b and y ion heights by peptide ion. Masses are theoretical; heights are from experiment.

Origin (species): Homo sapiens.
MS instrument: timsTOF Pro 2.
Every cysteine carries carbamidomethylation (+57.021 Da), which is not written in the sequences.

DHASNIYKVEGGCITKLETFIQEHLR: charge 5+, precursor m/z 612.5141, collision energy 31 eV
253.0931 33 b2
288.2030 46 y2
324.1302 53 b3
425.2619 51 y3
471.7614 26 y7^2
522.2853 30 y8^2
525.2052 62 b5
554.3045 67 y4
636.3044 100 b12^2
638.2892 12 b6
682.3631 73 y5
716.3197 12 b13^2
757.9199 27 y12^2
795.4471 27 y6
801.3526 38 b7
942.5156 15 y7
951.4987 31 y16^2
1157.5586 25 b10

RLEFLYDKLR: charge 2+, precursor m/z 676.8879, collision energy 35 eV
288.2030 47 y2
399.2350 38 b3
416.2980 100 y3
659.3875 57 b5
807.4723 9 y6
822.4509 9 b6
937.4778 20 b7
954.5407 17 y7
1065.5728 9 b8
1083.5834 7 y8
1178.6569 9 b9
1196.6674 18 y9

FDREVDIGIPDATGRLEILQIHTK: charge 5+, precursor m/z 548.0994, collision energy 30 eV
370.2267 82 y6^2
381.6745 92 b6^2
385.2194 43 y3
523.2693 61 b9^2
647.3148 51 b5
704.9172 31 y12^2
740.4357 94 y13^2
762.3417 43 b6
797.9492 71 y14^2
932.4472 100 b8
942.9761 61 b17^2
1045.5312 43 b9